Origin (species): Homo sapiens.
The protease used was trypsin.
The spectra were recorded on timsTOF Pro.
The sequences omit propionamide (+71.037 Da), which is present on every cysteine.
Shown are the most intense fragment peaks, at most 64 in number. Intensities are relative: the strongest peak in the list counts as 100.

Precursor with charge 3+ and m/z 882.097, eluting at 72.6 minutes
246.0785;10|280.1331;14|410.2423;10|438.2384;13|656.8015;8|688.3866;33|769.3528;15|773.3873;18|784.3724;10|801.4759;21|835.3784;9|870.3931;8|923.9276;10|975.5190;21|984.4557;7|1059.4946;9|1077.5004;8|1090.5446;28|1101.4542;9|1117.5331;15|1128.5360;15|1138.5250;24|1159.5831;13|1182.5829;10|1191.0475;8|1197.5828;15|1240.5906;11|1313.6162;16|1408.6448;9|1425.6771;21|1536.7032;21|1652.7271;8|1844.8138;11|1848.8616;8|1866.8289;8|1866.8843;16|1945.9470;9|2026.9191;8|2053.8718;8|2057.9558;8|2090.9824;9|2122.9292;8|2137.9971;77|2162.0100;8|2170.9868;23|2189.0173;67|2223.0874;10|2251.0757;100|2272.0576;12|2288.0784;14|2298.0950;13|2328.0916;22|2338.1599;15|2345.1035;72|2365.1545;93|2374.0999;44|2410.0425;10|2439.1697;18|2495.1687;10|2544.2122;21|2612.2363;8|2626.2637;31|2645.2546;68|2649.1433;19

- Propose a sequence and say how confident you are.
  EGLGVNEVHYVDNQDCIDLIEAK
ID confidence: 99%
Could also be: -

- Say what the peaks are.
  2345.10 = y20, 2189.02 = y18, 688.39 = y6, 1090.54 = y9, 2170.99 = y18-H2O, 2328.09 = y20-NH3, 801.48 = y7, 975.52 = y8, 1536.70 = b14-H2O, 769.35 = b14-NH3 2+, 1197.58 = b11, 2288.08 = y19, 438.24 = b5-H2O, 2298.10 = b20, 1240.59 = b22-H2O 2+, 923.93 = y15 2+, 2410.04 = b21-NH3, 1408.64 = b13-H2O, 1945.95 = y16, 835.38 = b15 2+, 2057.96 = y17-NH3, 1652.73 = b15-NH3, 656.80 = b12 2+, 2053.87 = b18-H2O

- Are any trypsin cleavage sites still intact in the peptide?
  None present.

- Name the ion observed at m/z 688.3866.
  The annotation at m/z 688.3866 is y6, which stands for the last 6 residues (DLIEAK), charge 1+.

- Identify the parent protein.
  Unconventional myosin-VI (MYO6, Q9UM54), residues 499 to 521.